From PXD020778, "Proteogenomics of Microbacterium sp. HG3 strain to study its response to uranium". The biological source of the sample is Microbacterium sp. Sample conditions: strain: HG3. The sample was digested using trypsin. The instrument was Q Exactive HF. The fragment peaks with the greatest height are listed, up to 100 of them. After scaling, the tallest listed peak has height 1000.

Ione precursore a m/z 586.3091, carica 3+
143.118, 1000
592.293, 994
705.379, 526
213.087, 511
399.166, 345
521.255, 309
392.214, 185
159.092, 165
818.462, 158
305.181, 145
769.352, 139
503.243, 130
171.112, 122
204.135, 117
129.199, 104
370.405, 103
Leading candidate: GLPDWIEQLIAESTGK
Probability correct: 99%
Chemical formula: C79H125N19O26
Calculated monoisotopic mass: 1755.9043 Da
Precursor error: +0.7 ppm
Bond coverage: 8 of 15
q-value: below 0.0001
Order not fixed by the main ion series: G1-L2, P3-Q8, G15-K16
Fragment assignments: 143.118 a2, 159.092 imm(W), 171.112 b2, 204.135 y2, 213.087 int PD, 305.181 y3, 392.214 y4, 399.166 int PDW, 503.243 y5-H2O, 521.255 y5, 592.293 y6, 705.379 y7, 769.352 int PDWIEQ, 818.462 y8